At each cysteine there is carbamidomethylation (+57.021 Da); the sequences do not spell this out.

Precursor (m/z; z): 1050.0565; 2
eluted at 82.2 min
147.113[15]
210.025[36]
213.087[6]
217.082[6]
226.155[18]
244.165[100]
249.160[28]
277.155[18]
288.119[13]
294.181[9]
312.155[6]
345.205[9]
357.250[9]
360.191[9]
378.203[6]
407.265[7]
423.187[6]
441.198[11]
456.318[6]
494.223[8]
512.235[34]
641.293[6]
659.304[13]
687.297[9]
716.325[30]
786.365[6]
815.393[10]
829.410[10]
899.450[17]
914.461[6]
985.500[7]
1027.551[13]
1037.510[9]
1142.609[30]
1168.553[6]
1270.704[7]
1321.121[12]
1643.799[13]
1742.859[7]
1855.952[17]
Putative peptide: (-17.03)-QISEAFGIKPPFETDVIPK - 0.99
Mods: cyclisation to pyroglutamate on the N-terminus
Formula: C99H151N21O29
Calculated mass: 2098.0987 Da
Precursor error: -0.1 ppm
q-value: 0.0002
Source protein: phosphoglycerate mutase (2,3-diphosphoglycerate-independent) (PLOB_00025406, A0ABN8NUB7)
Location: 272-290
Protein's organism: Porites lobata
Residues the ladder does not order: Q1-S3, P10-D15
Peak annotations: {"y1": 147.113, "internal SE": 217.082, "y2-H2O": 226.155, "y2": 244.165, "internal SEA": 288.119, "b3": 312.155, "y3": 357.250, "b4-H2O": 423.187, "b4": 441.198, "y4": 456.318, "b5-H2O": 494.223, "b5": 512.235, "b6-H2O": 641.293, "b6": 659.304, "internal PPFETD": 687.297, "b7": 716.325, "b8": 829.410, "y9-H2O": 1027.551, "y10": 1142.609, "y11": 1270.704, "b15": 1643.799, "b16": 1742.859, "b17": 1855.952}

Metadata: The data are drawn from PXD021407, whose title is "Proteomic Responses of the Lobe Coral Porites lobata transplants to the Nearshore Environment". The sample under study is from Porites lobata. Proteolysis was carried out with trypsin. The instrument was Q Exactive, and the fragmentation method was HCD.